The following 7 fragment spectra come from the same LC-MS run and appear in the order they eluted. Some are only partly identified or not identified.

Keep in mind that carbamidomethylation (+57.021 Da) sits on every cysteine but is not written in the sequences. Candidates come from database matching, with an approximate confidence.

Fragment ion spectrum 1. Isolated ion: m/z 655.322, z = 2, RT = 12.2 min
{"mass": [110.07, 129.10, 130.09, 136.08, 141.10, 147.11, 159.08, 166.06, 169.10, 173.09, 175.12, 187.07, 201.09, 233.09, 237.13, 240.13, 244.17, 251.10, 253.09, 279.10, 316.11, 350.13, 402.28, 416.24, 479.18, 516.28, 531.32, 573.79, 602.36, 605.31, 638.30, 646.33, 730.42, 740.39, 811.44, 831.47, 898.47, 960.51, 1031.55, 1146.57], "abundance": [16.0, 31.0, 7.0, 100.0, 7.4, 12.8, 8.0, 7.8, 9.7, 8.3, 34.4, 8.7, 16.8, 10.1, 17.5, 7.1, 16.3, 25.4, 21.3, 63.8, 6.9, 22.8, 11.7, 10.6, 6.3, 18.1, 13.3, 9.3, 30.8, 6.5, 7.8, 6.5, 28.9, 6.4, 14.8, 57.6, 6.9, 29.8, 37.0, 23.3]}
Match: YDAETQAEVKR
How sure: confident, 99%
Other contenders: nothing close
Modifications: none
Elemental formula: C55H88N16O21
Measured neutral mass: 1308.629 Da
Specificity: one end was not made by the enzyme
Residues whose order the peaks leave open: V9-K10
Peak annotations:
136.08 immonium Y
159.08 internal-DA-CO
173.09 internal-AE-CO
175.12 y1
187.07 internal-DA
201.09 internal-AE
251.10 a2
279.10 b2
316.11 internal-DAE
350.13 b3
402.28 y3
416.24 y7++
479.18 b4
516.28 y9++
531.32 y4
573.79 y10++
602.36 y5
730.42 y6
831.47 y7
960.51 y8
1031.55 y9
1146.57 y10

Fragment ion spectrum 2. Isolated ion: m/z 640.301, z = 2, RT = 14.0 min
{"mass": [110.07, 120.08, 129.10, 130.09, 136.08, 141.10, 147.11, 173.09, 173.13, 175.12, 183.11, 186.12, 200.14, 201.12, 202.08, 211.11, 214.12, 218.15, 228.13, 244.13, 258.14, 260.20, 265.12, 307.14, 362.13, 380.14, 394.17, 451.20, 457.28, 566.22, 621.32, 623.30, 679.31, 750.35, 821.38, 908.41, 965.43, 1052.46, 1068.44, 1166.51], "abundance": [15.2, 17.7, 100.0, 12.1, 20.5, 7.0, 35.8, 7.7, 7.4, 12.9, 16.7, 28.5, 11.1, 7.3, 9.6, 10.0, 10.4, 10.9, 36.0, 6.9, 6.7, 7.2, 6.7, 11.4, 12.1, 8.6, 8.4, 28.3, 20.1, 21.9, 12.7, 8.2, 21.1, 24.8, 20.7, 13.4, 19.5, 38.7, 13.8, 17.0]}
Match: INSGSAALDGSCK
How sure: confident, 99%
Other contenders: nothing close
Modifications: only the fixed ones
Elemental formula: C50H86N16O21S
Measured neutral mass: 1278.587 Da
Specificity: one end was not made by the enzyme
Residues whose order the peaks leave open: none
Peak annotations:
129.10 y1-H2O
130.09 y1-NH3
147.11 y1
200.14 a2
202.08 internal-NS
211.11 b2-NH3
228.13 b2
307.14 y2
394.17 y3
451.20 y4
566.22 y5
679.31 y6
750.35 y7
821.38 y8
908.41 y9
965.43 y10
1052.46 y11
1166.51 y12

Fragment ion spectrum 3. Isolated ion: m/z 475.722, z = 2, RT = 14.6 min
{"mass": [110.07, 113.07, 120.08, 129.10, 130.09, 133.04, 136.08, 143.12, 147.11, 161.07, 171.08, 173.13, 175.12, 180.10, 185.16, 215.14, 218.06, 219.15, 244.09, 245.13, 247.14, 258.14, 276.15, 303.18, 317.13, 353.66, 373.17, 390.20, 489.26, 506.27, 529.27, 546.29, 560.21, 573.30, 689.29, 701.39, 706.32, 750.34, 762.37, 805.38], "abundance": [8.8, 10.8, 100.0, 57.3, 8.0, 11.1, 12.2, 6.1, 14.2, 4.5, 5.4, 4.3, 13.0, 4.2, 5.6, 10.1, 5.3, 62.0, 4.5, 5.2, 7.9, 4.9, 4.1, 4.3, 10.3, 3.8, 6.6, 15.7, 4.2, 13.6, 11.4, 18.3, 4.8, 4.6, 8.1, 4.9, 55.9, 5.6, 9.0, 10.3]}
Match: GMGGALDSSR
How sure: tentative, 55%
Other contenders: nothing close
Measured neutral mass: 949.429 Da
Peak annotations:
161.07 a2
175.12 y1
373.17 y8-NH3++
689.29 b8
762.37 y8

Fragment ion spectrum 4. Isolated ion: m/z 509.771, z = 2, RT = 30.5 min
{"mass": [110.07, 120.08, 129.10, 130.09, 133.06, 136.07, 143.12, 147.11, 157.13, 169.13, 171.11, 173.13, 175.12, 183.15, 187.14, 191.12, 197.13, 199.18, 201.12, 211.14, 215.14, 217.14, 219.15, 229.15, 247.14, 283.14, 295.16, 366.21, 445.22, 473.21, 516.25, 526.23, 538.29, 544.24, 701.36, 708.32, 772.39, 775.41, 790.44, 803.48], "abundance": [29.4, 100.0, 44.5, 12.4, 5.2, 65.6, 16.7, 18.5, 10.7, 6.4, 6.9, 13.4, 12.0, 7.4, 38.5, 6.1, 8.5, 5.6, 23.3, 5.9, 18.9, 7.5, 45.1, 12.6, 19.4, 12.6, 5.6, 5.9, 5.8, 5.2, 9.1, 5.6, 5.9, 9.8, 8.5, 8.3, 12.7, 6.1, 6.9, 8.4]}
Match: VFAYATHPI
How sure: fairly confident, 85%
Other contenders: nothing close
Modifications: none
Elemental formula: C50H71N11O12
Measured neutral mass: 1017.527 Da
Specificity: one end was not made by the enzyme
Residues whose order the peaks leave open: V1-F2, A5-T6, P8-I9
Peak annotations:
110.07 immonium H
120.08 immonium F
136.07 immonium Y
211.14 y2-H2O
219.15 a2
229.15 y2
247.14 b2
366.21 y3
473.21 internal-YATH
538.29 y5
701.36 y6
772.39 y7

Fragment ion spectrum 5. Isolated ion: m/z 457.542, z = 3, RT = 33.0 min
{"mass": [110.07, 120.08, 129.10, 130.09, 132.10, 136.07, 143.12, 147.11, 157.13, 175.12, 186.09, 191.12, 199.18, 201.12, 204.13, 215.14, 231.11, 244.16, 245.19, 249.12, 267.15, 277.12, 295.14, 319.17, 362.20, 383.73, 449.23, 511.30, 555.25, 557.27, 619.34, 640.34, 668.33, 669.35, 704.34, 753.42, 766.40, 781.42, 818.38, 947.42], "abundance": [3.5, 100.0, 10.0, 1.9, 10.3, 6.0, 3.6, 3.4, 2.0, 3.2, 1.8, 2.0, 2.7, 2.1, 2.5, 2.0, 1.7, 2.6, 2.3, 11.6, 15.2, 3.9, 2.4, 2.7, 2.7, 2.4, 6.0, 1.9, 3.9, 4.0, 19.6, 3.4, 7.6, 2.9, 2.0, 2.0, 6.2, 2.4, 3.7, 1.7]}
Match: FEFENFTHGSR
How sure: fairly confident, 95%
Other contenders: nothing close
Modifications: none
Elemental formula: C62H83N17O19
Measured neutral mass: 1369.604 Da
Specificity: one end was not made by the enzyme
Residues whose order the peaks leave open: F1-E2, T7-H8, G9-S10
Peak annotations:
110.07 immonium H
120.08 immonium F
175.12 y1
249.12 a2
277.12 b2
319.17 y3
557.27 y5
704.34 y6
818.38 y7
947.42 y8

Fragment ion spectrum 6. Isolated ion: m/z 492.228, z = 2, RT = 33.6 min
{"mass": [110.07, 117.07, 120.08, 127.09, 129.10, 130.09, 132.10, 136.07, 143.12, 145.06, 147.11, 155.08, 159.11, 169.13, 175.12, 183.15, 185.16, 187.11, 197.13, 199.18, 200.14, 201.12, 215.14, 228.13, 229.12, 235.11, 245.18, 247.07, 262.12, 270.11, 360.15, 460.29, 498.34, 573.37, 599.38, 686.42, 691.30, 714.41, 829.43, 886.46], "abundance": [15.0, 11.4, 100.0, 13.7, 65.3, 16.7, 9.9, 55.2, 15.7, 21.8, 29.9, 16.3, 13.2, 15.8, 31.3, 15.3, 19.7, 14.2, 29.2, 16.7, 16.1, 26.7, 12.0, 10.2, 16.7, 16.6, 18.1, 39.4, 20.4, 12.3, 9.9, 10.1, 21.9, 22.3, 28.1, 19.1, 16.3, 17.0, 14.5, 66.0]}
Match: SGDFADLMK
How sure: doubtful, 35%
Other contenders: nothing close
Measured neutral mass: 982.441 Da
Peak annotations:
117.07 a2
120.08 immonium F
129.10 y1-H2O
130.09 y1-NH3
145.06 b2
147.11 y1

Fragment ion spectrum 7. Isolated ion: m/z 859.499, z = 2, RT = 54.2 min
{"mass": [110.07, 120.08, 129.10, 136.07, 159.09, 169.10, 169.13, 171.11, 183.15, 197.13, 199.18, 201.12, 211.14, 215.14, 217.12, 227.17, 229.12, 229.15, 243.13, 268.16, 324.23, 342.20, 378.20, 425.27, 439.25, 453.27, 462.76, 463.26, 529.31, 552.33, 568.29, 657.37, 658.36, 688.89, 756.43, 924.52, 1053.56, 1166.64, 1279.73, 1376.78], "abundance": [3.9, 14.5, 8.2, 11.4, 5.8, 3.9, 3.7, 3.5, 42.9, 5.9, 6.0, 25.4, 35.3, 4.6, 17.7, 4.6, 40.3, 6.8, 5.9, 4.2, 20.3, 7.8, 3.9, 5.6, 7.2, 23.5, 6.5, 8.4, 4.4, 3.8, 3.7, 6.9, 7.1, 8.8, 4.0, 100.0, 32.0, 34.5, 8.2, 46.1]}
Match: DLLPILEPAVQSGRPL
How sure: confident, 99%
Other contenders: nothing close
Modifications: none
Elemental formula: C78H132N20O23
Measured neutral mass: 1716.983 Da
Specificity: one end was not made by the enzyme
Residues whose order the peaks leave open: D1-L2, P8-A9, S12-R14, P15-L16
Peak annotations:
169.10 internal-PA
171.11 internal-AV
199.18 internal-LL-CO
201.12 a2
211.14 y2-H2O
215.14 internal-LE-CO
227.17 internal-LL
229.12 b2
229.15 y2
243.13 internal-LE
268.16 internal-PAV
324.23 internal-LLP
342.20 b3
439.25 b4
453.27 internal-PILE
462.76 y9++
529.31 y5
552.33 b5
657.37 y6
688.89 y13++
756.43 y7
924.52 y9
1053.56 y10
1166.64 y11
1279.73 y12
1376.78 y13

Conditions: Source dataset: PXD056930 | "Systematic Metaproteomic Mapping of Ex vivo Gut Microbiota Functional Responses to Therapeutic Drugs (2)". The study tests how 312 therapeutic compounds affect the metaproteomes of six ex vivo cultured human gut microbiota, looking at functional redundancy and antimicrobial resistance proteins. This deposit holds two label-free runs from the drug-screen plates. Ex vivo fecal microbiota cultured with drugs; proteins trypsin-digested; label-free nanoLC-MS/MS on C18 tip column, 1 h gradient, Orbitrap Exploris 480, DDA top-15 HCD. Experimental condition: organism: human gut metagenome; material: feces (ex vivo cultured gut microbiota). Proteolytic enzyme: trypsin. The instrument in this experiment was Orbitrap Exploris 480; ions were fragmented by HCD.